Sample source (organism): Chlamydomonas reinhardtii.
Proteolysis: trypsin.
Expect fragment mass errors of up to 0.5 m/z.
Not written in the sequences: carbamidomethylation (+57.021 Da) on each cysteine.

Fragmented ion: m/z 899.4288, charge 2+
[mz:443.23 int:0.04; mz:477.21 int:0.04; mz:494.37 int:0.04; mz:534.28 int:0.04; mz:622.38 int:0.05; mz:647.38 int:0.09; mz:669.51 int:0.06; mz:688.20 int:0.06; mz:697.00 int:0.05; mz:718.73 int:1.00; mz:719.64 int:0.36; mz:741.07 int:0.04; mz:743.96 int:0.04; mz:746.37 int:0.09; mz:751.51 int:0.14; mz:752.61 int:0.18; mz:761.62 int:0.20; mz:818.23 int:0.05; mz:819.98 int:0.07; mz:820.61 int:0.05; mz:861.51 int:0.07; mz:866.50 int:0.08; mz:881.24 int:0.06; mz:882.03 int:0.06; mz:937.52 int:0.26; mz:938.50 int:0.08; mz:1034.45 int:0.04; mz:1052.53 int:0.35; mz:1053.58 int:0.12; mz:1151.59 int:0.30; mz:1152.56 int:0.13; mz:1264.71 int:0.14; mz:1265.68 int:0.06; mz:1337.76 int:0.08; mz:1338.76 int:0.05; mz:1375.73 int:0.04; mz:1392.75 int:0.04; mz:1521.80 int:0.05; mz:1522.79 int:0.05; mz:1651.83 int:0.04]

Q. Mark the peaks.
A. 494.37 is y3; 622.38 is y4; 751.51 is y5; 866.50 is y6; 937.52 is y7; 1052.53 is y8; 1151.59 is y9; 1264.71 is y10; 1392.75 is y11; 697.00 is y11^2+; 1521.80 is y12; 761.62 is y12^2+; 534.28 is b4; 647.38 is b5; 746.37 is b6; 861.51 is b7; 1522.79 is b12; 1651.83 is b13; 477.21 is y3-NH3; 1034.45 is y8-H2O; 1375.73 is y11-NH3; 752.61 is y12-H2O^2+; 938.50 is y7 iso1; 1053.58 is y8 iso1; 1152.56 is y9 iso1; 1265.68 is y10 iso1

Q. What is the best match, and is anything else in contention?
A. YIEQLVDADEKW(diox)EK
Probability: 90%